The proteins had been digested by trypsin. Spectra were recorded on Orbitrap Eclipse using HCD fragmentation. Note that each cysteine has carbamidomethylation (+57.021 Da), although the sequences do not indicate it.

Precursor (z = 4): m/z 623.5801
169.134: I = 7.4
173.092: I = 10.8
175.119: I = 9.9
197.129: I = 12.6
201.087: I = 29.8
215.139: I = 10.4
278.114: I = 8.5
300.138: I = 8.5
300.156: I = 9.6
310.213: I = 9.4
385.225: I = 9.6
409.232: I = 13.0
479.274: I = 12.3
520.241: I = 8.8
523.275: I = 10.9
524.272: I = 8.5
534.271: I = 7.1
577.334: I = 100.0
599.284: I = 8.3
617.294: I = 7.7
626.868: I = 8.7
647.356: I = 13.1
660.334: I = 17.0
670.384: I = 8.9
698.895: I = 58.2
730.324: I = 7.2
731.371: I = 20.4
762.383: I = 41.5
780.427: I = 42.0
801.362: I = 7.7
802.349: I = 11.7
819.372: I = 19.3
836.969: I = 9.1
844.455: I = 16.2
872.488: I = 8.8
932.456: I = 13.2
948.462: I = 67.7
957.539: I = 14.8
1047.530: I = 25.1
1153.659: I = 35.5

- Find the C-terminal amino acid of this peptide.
  Arginine, written R.

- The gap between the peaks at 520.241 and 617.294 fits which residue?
  With a residue mass of 97.053, proline (P) matches the gap of 97.053.

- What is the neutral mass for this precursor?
  Result 2490.291 Da; calc: (m/z − 1.00728) × 4.

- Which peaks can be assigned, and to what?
  175.12 y1+ +R; 409.23 y3+ +PH; 523.28 y4+ +N; 660.33 y5+ +H; 731.37 y6+ +A; 844.46 y7+ +L; 957.54 y8+ +L; 479.27 y8++; 1153.66 y10+ +PV; 577.33 y10++; 385.23 y10+++; 626.87 y11++ +V; 670.38 y12++ +S; 698.90 y13++ +G; 780.43 y14++ +Y; 836.97 y15++ +L; 872.49 y16++ +A; 520.24 b4+; 617.29 b5+ +P; 819.37 b7+ +MA; 932.46 b8+ +L; 599.28 b5-H2O+; 730.32 b6-H2O+; 801.36 b7-H2O+; 802.35 b7-NH3+; 215.14 a2+; 169.13 VP-CO internal; 197.13 VP internal; 278.11 YN internal; 300.14 PMA internal; 310.21 PVL internal

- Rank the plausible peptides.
  ELYNPMALYGSVPVLLAHNPHR
Match probability: 99%
Other possibilities: none in contention

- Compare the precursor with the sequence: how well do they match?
  Expected m/z 623.5783; deviation +2.9 ppm.

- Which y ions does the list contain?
  y1, y3, y4, y5, y6, y7, y8, y10, y11, y12, y13, y14, y15 and y16.

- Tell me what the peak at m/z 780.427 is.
  m/z 780.427 = y14++; the last 14 residues (YGSVPVLLAHNPHR), charge 2+.